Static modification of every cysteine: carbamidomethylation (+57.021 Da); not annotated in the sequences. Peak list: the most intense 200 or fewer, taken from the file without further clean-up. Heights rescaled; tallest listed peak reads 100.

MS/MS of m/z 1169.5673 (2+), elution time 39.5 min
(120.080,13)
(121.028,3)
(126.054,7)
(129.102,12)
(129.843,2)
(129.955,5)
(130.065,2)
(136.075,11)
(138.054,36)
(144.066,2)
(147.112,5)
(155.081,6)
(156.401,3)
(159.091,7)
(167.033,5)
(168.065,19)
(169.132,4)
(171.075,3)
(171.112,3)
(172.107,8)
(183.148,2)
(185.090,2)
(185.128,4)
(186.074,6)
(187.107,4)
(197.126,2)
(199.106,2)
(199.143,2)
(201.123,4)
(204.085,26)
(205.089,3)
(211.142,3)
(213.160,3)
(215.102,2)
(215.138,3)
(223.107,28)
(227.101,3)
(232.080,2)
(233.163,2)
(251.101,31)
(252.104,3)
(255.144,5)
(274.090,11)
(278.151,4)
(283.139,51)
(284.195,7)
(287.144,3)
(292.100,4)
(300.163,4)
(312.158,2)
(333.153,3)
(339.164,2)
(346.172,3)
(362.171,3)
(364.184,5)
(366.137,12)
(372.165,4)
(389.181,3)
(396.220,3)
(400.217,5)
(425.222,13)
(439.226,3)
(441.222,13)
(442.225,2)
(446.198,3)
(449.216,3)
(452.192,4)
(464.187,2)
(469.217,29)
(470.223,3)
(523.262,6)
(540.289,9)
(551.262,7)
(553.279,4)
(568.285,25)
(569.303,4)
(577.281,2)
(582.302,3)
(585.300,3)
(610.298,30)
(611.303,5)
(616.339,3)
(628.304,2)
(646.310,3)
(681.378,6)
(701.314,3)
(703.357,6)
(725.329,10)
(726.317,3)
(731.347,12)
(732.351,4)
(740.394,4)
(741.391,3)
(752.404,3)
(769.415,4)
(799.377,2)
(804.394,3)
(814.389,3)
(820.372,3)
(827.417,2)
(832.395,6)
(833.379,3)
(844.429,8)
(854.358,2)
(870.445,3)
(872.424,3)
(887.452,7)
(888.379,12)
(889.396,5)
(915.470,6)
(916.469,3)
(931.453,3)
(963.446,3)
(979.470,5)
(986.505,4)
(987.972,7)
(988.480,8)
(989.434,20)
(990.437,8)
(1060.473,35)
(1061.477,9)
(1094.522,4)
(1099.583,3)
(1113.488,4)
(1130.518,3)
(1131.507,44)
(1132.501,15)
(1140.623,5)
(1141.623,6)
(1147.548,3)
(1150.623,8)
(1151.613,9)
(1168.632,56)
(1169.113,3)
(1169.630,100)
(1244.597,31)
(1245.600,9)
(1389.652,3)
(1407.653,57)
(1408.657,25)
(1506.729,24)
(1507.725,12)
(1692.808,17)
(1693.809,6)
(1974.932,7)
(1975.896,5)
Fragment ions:
y1 +K: 147.112
y2 +M: 278.151
y3 +F: 425.222
y4 +Q: 553.279
y5 +G: 610.298
y6 +D: 725.329
y7 +Y: 888.379
y8 +T: 989.434
y9 +A: 1060.473
y10 +A: 1131.507
y11 +L: 1244.597
y12 +Y: 1407.653
y13 +V: 1506.729
y14 +W: 1692.808
y17 +PGQ: 1974.932
y17 2+: 987.972
b2 +SY: 251.101
b3 +L: 364.184
b6 +PGQ: 646.310
b7 +W: 832.395
b8 +V: 931.453
b9 +Y: 1094.522
y1-H2O: 129.102
y10-H2O: 1113.488
y12-H2O: 1389.652
y17-NH3 2+: 979.470
b3-H2O: 346.172
b6-H2O: 628.304
b7-H2O: 814.389
a2: 223.107
a7: 804.394
int. PG: 155.081
int. LP-CO: 183.148
int. LA: 185.128
int. LP: 211.142
int. PGQ: 283.139
int. GQF: 333.153
int. GQW: 372.165
int. LPGQ: 396.220
int. WVY: 449.216
int. PGQW: 469.217
int. PGQWV: 568.285
int. PGQWVY: 731.347
imm F: 120.080
imm Y: 136.075
imm W: 159.091
b2 M+1: 252.104
int. PGQW M+1: 470.223
y5 M+1: 611.303
int. PGQWVY M+1: 732.351
y17 2+ M+1: 988.480
y8 M+1: 990.437
y9 M+1: 1061.477
y10 M+1: 1132.501
y11 M+1: 1245.600
y12 M+1: 1408.657
y13 M+1: 1507.725
y14 M+1: 1693.809
Putative peptide: SYLPGQWVYLAATYDGQFMK, probability 99%
Monoisotopic mass: 2337.1140 Da
Precursor error: +2.6 ppm
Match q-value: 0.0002
Protein: Pappalysin-1 (PAPPA, Q13219)
Species: Homo sapiens
Order taken from the database: S1-Y2, P4-Q6

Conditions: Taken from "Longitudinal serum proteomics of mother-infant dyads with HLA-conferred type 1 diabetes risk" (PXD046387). The biological material was derived from Homo sapiens. Sample conditions: material: serum; clinical group: HLA-conferred type 1 diabetes risk; time: time of delivery. The protease used was trypsin. The instrument was Q Exactive HF, and the fragmentation method was HCD.